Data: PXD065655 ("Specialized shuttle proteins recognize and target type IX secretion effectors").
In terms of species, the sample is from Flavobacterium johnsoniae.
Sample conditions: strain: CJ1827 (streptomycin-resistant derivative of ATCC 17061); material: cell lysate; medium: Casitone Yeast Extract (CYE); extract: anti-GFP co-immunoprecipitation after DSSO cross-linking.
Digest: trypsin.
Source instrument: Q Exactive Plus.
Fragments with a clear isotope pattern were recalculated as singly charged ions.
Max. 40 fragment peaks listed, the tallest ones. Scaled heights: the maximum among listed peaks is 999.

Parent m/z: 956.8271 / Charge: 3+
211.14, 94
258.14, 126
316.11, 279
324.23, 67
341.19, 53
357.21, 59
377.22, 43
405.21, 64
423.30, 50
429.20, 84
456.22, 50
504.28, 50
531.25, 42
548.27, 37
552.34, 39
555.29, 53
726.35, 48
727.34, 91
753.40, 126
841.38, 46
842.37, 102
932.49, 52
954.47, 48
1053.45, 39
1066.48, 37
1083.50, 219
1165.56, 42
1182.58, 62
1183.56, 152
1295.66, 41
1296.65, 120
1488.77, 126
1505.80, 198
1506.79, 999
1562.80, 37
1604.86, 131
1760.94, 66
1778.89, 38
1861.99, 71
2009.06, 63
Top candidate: no peptide assigned
Precursor neutral mass: 2867.459 Da